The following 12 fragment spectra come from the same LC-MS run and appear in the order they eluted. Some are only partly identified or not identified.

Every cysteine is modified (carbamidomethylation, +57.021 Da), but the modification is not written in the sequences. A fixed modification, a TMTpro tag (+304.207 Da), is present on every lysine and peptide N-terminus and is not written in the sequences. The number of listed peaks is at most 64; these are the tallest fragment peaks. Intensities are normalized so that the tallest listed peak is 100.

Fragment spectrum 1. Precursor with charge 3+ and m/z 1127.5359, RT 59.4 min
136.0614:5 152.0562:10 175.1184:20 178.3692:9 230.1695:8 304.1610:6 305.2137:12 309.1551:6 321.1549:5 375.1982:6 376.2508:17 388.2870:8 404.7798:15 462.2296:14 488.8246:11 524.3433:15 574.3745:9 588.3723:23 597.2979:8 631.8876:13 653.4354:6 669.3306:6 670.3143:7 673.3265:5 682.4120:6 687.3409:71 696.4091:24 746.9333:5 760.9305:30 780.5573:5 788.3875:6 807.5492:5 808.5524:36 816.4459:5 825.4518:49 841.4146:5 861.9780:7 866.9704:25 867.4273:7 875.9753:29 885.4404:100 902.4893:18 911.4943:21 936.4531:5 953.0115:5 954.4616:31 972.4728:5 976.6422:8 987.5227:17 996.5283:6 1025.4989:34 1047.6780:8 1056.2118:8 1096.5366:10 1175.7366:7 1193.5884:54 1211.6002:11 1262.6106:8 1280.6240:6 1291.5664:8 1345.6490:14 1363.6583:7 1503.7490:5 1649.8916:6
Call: AKPAAQSEEET[Phospho]ATSPAAS[Phospho]PTPQSAER
Confidence: toss-up
Also possible: AKPAAQSEEETAT[Phospho]SPAAS[Phospho]PTPQSAER (toss-up); AKPAAQSEEETATS[Phospho]PAAS[Phospho]PTPQSAER (long shot)
Localization is not certain.
Measured neutral mass: 3379.586 Da
Peak annotations for the first candidate: y1 at 175.12, y2 at 304.16, intact tag at 305.21, y3 at 375.20, b1 at 376.25, b2^2 at 404.78, y4 at 462.23, b4^2 at 488.82, b5^2 at 524.34, b6^2 at 588.37, y12-H3PO4^2 at 597.30, b7^2 at 631.89, y6-H2O at 669.33, y6-NH3 at 670.31, y6 at 687.34, b8^2 at 696.41, b9^2 at 760.93, a2 at 780.56, y7 at 788.39, b2 at 808.55, b10-H2O^2 at 816.45, b10^2 at 825.45, b11-H3PO4^2 at 866.97, y8-H2O at 867.43, y8 at 885.44, b12-H3PO4^2 at 902.49, b13-H3PO4^2 at 953.01, y9-H3PO4 at 954.46, b4 at 976.64, b14-H3PO4^2 at 996.53, y10-H3PO4 at 1025.50, b5 at 1047.68, y11-H3PO4 at 1096.54, b6 at 1175.74, y12-H3PO4 at 1193.59, y13-H3PO4 at 1280.62, y12 at 1291.57, b10 at 1649.89

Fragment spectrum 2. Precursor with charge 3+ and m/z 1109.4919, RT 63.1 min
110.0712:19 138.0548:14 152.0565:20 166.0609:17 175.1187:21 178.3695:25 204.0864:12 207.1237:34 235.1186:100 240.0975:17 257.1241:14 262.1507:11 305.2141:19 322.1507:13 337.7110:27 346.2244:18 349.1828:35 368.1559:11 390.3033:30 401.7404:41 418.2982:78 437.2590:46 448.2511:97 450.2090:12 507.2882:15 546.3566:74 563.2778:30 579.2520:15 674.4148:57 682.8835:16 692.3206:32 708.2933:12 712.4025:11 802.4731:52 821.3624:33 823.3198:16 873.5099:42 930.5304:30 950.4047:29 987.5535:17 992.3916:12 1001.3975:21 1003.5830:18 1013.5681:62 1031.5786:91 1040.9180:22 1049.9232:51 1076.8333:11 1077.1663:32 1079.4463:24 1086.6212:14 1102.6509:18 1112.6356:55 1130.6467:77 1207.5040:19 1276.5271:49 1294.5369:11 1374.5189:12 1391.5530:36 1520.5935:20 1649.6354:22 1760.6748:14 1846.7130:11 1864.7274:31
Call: IQQQAGTVPHSQEEDS[Phospho]QEEEEDVSSR
Confidence: near certain
Formula: C125[13C]7H210N37[15N]2O59P | Matched intensity: 79% | Bonds covered: 19 of 25 | Measured neutral mass: 3325.454 Da
Peak annotations: immonium H at 110.07, y1 at 175.12, internal-PH-CO at 207.12, internal-PH at 235.12, internal-QQ at 257.12, y2 at 262.15, intact tag at 305.21, internal-PHS at 322.15, y3 at 349.18, a1 at 390.30, b1 at 418.30, y4 at 448.25, internal-PHSQ at 450.21, b2 at 546.36, y5 at 563.28, internal-PHSQE at 579.25, b3 at 674.41, b10^2 at 682.88, y6 at 692.32, internal-PHSQEE at 708.29, b4 at 802.47, y7 at 821.36, b5 at 873.51, b6 at 930.53, y8 at 950.40, y17-H3PO4^2 at 1001.40, a7 at 1003.58, b7-H2O at 1013.57, b7 at 1031.58, y18-H3PO4^2 at 1049.92, prec-H3PO4^3 at 1076.83, prec-H3PO4^3+i at 1077.17, y9 at 1079.45, a8 at 1102.65, b8-H2O at 1112.64, b8 at 1130.65, y10 at 1207.50, y11-H3PO4 at 1276.53, y12-H3PO4 at 1391.55, y13-H3PO4 at 1520.59, y14-H3PO4 at 1649.64, y16-H3PO4 at 1864.73

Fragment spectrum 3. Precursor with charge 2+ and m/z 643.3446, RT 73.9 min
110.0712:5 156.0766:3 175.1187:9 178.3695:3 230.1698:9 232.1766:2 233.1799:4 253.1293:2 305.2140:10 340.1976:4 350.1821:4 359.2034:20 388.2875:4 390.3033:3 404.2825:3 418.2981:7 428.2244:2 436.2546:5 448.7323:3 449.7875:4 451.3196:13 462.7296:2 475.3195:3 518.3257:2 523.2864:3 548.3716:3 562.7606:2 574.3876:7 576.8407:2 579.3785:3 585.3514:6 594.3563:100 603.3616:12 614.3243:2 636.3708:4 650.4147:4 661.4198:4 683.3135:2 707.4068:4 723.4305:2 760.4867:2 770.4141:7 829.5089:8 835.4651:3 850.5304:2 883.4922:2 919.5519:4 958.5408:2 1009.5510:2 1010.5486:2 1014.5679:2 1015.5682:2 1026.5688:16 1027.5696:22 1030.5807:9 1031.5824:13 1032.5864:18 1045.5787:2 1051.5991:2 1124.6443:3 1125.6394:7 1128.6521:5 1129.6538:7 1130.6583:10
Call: LGVSVS[Phospho]PSR
Confidence: near certain
Formula: C46[13C]7H94N13[15N]2O19P | Matched intensity: 42% | Bonds covered: 7 of 8 | Measured neutral mass: 1284.675 Da
Peak annotations: y1 at 175.12, intact tag at 305.21, y3 at 359.20, a1 at 390.30, b1 at 418.30, y4-H3PO4 at 428.22, b2 at 475.32, b3 at 574.39, prec-H3PO4^2 at 594.36, y6-H3PO4 at 614.32, b4 at 661.42, b5 at 760.49, y8-H3PO4 at 770.41, b6-H3PO4 at 829.51

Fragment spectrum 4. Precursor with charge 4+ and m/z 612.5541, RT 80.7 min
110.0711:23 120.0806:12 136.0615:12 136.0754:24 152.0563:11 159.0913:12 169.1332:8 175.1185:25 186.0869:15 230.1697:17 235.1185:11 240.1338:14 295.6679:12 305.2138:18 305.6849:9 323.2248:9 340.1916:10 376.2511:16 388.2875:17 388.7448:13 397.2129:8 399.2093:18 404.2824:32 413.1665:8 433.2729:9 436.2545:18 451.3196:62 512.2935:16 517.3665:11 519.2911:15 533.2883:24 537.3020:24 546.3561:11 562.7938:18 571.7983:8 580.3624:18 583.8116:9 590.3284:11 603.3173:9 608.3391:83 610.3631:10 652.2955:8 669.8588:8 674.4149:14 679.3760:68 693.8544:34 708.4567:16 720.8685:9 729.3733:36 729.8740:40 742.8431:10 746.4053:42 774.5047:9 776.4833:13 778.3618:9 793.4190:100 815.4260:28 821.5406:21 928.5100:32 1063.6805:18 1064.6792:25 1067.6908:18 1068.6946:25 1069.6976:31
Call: MTAANVAYGTHLS[Phospho]PHLSHR
Confidence: near certain
Formula: C97[13C]7H165N30[15N]2O32PS | Matched intensity: 52% | Bonds covered: 11 of 18 | Measured neutral mass: 2446.187 Da
Peak annotations: immonium H at 110.07, immonium Y at 136.08, y1 at 175.12, internal-AN at 186.09, internal-PH at 235.12, intact tag at 305.21, y3 at 399.21, b1 at 436.25, y4 at 512.29, b2-H2O at 519.29, y9-H3PO4^2 at 533.29, b2 at 537.30, y10-H3PO4^2 at 583.81, b3-H2O at 590.33, b3 at 608.34, b4 at 679.38, y12-H3PO4^2 at 693.85, y6-NH3 at 729.37, y12^2 at 742.84, y6 at 746.41, y13^2 at 778.36, b5 at 793.42, y7-H3PO4 at 815.43, y8-H3PO4 at 928.51

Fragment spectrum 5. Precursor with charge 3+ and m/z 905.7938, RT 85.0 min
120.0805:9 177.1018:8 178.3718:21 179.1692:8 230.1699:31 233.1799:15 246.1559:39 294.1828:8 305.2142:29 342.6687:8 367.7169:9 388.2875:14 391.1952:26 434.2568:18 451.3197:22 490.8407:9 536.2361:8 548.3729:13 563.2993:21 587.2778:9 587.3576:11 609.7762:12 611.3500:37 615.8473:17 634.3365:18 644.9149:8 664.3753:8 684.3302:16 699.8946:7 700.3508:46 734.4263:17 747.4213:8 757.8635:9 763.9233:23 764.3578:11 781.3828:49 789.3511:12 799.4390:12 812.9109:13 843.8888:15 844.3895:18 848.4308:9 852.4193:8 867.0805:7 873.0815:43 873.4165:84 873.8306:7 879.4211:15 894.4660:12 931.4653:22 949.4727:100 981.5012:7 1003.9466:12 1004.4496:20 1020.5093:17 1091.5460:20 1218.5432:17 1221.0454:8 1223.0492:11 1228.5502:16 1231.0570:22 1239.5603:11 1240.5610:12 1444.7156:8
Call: RGS[Phospho]FPLAASGPAQAAPAPPPEDAR
Confidence: near certain
Formula: C110[13C]7H185N32[15N]2O38P | Matched intensity: 44% | Bonds covered: 9 of 23 | Measured neutral mass: 2714.360 Da
Peak annotations: immonium F at 120.08, y2 at 246.16, b3-H3PO4^2 at 294.18, intact tag at 305.21, y6^2 at 342.67, b4-H3PO4^2 at 367.72, y7^2 at 391.20, internal-PPPED at 536.24, y5 at 587.28, b3-H3PO4 at 587.36, b10-H3PO4^2 at 615.85, b11-H3PO4^2 at 664.38, y6 at 684.33, b12-H3PO4^2 at 699.89, b4-H3PO4 at 734.43, y16-NH3^2 at 757.86, b13-H3PO4^2 at 763.92, y7-NH3 at 764.36, y7 at 781.38, b14-H3PO4^2 at 799.44, b13^2 at 812.91, b14^2 at 848.43, y8 at 852.42, y9-H2O at 931.47, y9 at 949.47, y10 at 1020.51, y11 at 1091.55, y15 at 1444.72

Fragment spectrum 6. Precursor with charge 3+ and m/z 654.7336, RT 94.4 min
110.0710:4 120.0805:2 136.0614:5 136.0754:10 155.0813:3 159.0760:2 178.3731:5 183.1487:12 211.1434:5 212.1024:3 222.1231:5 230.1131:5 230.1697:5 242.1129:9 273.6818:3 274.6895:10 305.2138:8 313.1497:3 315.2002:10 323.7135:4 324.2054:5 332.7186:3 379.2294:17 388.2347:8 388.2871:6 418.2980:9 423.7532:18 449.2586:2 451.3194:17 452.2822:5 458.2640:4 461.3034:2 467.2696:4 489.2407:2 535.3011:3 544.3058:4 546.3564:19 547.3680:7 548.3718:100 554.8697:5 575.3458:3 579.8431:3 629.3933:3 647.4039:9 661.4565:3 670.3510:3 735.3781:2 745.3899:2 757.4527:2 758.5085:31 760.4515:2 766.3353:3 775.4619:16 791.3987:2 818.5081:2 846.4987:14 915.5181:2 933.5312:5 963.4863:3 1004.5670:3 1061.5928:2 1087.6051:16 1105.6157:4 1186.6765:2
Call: LQTQASATVPIPK
Confidence: near certain
Formula: C76[13C]14H154N18[15N]4O25 | Matched intensity: 62% | Bonds covered: 12 of 12 | Measured neutral mass: 1961.179 Da
Peak annotations: internal-AS at 159.08, internal-PI-CO at 183.15, internal-PI at 211.14, internal-QT-H2O at 212.10, internal-QT at 230.11, y2^2 at 274.69, intact tag at 305.21, b1 at 418.30, y1 at 451.32, b2 at 546.36, y2 at 548.37, b3-H2O at 629.39, b3 at 647.40, y3 at 661.46, b4-H2O at 757.45, y4 at 758.51, b4 at 775.46, a5 at 818.51, b5 at 846.50, b6-H2O at 915.52, b6 at 933.53, b7 at 1004.57, b8-H2O at 1087.61, b8 at 1105.62, b9-H2O at 1186.68

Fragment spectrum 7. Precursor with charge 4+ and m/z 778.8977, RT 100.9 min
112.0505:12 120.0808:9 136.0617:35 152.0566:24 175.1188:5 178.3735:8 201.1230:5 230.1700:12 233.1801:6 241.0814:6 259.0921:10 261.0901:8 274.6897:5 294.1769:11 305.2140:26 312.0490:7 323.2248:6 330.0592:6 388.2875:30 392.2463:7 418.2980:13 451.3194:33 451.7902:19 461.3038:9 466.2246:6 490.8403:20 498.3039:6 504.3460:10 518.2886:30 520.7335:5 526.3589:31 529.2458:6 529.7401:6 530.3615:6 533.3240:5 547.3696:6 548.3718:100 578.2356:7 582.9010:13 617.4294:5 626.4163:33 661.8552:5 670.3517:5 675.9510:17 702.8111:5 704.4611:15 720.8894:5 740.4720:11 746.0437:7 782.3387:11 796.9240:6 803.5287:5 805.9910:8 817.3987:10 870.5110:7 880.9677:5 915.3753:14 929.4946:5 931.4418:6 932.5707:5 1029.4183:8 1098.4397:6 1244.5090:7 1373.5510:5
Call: SGS[Phospho]PSDNSGAEEMEVSLAKPK
Confidence: near certain
Formula: C110[13C]21H218N27[15N]6O48PS | Matched intensity: 60% | Bonds covered: 14 of 20 | Measured neutral mass: 3111.562 Da
Peak annotations: internal-SL at 201.12, internal-EE-H2O at 241.08, internal-EE at 259.09, internal-EM at 261.09, y2^2 at 274.69, intact tag at 305.21, b1 at 392.25, y1 at 451.32, y3^2 at 490.84, internal-AK at 504.35, b3-H3PO4 at 518.29, y4^2 at 526.36, y2-H2O at 530.36, y2 at 548.37, y5^2 at 582.90, internal-LAK at 617.43, y6^2 at 626.42, y7^2 at 675.95, internal-SLAK at 704.46, y8^2 at 740.47, b5-H2O at 782.34, y9^2 at 805.99, b6-H3PO4 at 817.40, y10^2 at 870.51, b6 at 915.38, b7-H3PO4 at 931.44, b7 at 1029.42, b8-H2O at 1098.44, b10 at 1244.51, b11 at 1373.55

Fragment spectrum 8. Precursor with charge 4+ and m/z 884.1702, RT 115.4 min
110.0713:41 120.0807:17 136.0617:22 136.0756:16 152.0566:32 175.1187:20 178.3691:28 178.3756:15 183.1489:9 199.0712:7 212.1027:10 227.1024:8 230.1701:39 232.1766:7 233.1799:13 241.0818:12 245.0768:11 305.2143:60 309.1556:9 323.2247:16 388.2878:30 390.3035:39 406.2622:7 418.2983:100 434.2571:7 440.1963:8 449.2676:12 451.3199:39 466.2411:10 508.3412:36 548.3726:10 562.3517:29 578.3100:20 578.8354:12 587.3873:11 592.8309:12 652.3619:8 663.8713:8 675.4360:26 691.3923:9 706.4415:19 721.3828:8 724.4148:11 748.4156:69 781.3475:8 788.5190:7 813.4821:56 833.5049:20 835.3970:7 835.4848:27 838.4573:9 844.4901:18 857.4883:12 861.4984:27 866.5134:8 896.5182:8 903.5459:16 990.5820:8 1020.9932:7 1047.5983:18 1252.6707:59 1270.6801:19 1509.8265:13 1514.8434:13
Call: GSIILDSGHLS[Phospho]TAS[Phospho]SSDDLKGEEGSFR
Confidence: long shot
Also possible: GSIILDSGHLS[Phospho]TASS[Phospho]SDDLKGEEGSFR (long shot); GSIILDSGHLS[Phospho]TASSS[Phospho]DDLKGEEGSFR (long shot); GSIILDSGHLS[Phospho]T[Phospho]ASSSDDLKGEEGSFR (long shot)
Localization is not certain.
Measured neutral mass: 3532.652 Da
Peak annotations for the first candidate: immonium H at 110.07, immonium F at 120.08, y1 at 175.12, intact tag at 305.21, b2 at 449.27, y4 at 466.24, b3 at 562.35, b9^2 at 592.83, y9^2 at 663.87, b4 at 675.44, y10^2 at 721.38, y7 at 781.35, b5 at 788.52, b6 at 903.55, b7 at 990.58, b8 at 1047.60

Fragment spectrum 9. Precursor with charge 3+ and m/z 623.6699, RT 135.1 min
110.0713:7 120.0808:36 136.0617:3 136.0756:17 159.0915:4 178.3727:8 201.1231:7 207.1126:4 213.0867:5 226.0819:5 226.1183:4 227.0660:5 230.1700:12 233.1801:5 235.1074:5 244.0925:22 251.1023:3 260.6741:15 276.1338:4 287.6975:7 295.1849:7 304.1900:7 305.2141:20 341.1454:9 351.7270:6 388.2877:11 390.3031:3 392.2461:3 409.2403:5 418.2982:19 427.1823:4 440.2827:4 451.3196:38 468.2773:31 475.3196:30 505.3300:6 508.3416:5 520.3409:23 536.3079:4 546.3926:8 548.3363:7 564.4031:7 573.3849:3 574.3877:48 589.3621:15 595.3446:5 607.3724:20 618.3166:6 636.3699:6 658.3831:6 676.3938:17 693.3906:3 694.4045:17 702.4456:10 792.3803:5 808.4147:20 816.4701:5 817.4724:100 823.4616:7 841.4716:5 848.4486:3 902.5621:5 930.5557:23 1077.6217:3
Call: LGVQDLFSSS[Phospho]K
Confidence: near certain
Formula: C68[13C]14H136N15[15N]4O27P | Matched intensity: 61% | Bonds covered: 9 of 10 | Measured neutral mass: 1867.988 Da
Peak annotations: immonium F at 120.08, internal-FS-CO at 207.11, internal-FS at 235.11, internal-QD at 244.09, y2-H3PO4^2 at 260.67, y3-H3PO4^2 at 304.19, intact tag at 305.21, a1 at 390.30, b1 at 418.30, y1 at 451.32, b2 at 475.32, y2-H3PO4 at 520.34, a3 at 546.39, b3 at 574.39, y3-H3PO4 at 607.37, y2 at 618.32, y4-H3PO4 at 694.40, b4 at 702.45, y4 at 792.38, b5 at 817.47, y5-H3PO4 at 841.47, a6 at 902.56, b6 at 930.56, b7 at 1077.62

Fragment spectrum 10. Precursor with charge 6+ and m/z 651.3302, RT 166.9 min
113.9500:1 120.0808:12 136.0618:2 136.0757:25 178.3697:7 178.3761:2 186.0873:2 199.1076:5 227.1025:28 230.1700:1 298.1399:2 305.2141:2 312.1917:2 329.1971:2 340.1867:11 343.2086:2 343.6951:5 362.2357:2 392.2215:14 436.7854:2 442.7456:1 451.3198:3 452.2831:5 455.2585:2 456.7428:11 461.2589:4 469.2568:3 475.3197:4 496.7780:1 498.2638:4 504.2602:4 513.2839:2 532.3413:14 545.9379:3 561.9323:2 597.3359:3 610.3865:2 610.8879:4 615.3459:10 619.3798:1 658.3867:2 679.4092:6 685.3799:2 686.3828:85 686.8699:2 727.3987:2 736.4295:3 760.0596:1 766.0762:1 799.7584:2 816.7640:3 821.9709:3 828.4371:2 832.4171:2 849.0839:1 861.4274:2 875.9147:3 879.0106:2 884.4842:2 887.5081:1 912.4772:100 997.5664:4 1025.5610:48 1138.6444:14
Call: GIGFGQGAGCLSTDTGEHLGLQFQQS[Phospho]PKPAR
Confidence: very likely
Formula: C154[13C]14H267N44[15N]4O54PS | Matched intensity: 10% | Bonds covered: 8 of 30 | Measured neutral mass: 3901.938 Da
Peak annotations: immonium F at 120.08, intact tag at 305.21, y3 at 343.21, b1 at 362.24, y5^2 at 436.79, b2 at 475.32, b3 at 532.34, b4 at 679.41, b5 at 736.43, y17^3 at 760.06, y12-H3PO4^2 at 821.97

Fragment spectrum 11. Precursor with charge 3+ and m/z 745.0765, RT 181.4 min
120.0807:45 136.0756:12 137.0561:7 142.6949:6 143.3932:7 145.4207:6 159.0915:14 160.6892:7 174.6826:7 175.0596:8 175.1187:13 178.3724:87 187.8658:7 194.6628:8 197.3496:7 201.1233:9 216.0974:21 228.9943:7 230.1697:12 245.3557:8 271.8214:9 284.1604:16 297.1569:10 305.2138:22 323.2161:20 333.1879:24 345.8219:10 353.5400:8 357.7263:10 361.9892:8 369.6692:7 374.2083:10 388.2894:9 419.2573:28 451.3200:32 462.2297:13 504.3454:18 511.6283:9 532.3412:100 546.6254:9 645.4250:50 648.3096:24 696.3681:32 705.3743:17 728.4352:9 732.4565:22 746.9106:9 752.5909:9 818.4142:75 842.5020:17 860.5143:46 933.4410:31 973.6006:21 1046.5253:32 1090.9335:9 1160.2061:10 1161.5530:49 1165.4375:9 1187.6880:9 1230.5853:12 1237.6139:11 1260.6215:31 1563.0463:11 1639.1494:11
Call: NILSQIVDIDGIWEGTR
Confidence: near certain
Formula: C93[13C]7H162N24[15N]2O31 | Matched intensity: 55% | Bonds covered: 14 of 16 | Measured neutral mass: 2232.208 Da
Peak annotations: immonium W at 159.09, y1 at 175.12, internal-LS at 201.12, internal-SQ at 216.10, intact tag at 305.21, y3 at 333.19, b1 at 419.26, y4 at 462.23, a2 at 504.35, b2 at 532.34, b3 at 645.43, y5 at 648.31, b4 at 732.46, y7 at 818.41, b5-H2O at 842.50, b5 at 860.51, y8 at 933.44, b6 at 973.60, y9 at 1046.53, y10 at 1161.55, b8 at 1187.69, y11 at 1260.62

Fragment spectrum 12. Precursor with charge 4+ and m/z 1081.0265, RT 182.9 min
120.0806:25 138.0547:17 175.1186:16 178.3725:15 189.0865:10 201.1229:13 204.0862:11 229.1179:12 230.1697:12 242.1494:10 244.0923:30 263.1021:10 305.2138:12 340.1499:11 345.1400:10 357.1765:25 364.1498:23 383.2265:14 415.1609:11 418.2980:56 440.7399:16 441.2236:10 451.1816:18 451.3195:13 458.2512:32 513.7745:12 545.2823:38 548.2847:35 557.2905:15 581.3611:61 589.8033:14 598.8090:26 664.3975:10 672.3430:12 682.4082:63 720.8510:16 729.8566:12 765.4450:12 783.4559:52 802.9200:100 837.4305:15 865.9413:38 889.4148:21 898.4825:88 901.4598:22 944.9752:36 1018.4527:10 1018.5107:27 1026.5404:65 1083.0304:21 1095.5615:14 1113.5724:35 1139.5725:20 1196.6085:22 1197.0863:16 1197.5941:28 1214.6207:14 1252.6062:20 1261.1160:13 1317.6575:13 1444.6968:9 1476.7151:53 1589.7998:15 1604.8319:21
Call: LYTTDQSTFDILQDLEFSAGS[Phospho]PGKETNESPWR
Confidence: near certain
Formula: C176[13C]14H289N42[15N]4O66P | Matched intensity: 81% | Bonds covered: 16 of 31 | Measured neutral mass: 4320.077 Da
Peak annotations: immonium F at 120.08, y1 at 175.12, internal-ST at 189.09, internal-DI-CO at 201.12, internal-DI at 229.12, internal-LQ at 242.15, internal-DQ at 244.09, internal-FD at 263.10, intact tag at 305.21, internal-TDQ at 345.14, internal-LQD at 357.18, internal-TFD at 364.15, b1 at 418.30, y3-NH3 at 441.22, internal-STFD at 451.18, y3 at 458.25, y4 at 545.28, b2 at 581.36, b3-H2O at 664.40, b3 at 682.41, b4-H2O at 765.45, b4 at 783.46, y11^2 at 802.92, y12-H3PO4^2 at 837.43, y13-H3PO4^2 at 865.94, y7 at 889.41, b5 at 898.48, y14-H3PO4^2 at 901.46, y15-H3PO4^2 at 944.98, y8 at 1018.45, y16-H3PO4^2 at 1018.51, b6 at 1026.54, y17-H3PO4^2 at 1083.03, b7-H2O at 1095.56, b7 at 1113.57, y18-H3PO4^2 at 1139.57, b8-H2O at 1196.61, y19-H3PO4^2 at 1197.09, b8-NH3 at 1197.59, b8 at 1214.62, y20-H3PO4^2 at 1261.12, y21-H3PO4^2 at 1317.66, b10 at 1476.72, b11 at 1589.80, y11 at 1604.83

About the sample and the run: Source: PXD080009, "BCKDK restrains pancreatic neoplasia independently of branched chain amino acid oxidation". Derived from Mus musculus. Mouse pancreas tissue from a KRAS G12D PanIN model was analysed to study the role of BCKDK and BCKDH complex loss in pancreatic neoplasia. Phosphopeptides were enriched and quantified with TMT 16-plex labelling. Recorded for this sample: material: pancreas tissue; extract: phosphopeptide enrichment (Fe-NTA). The protease used was trypsin. Fragmentation by HCD; spectra measured on Orbitrap Fusion Lumos.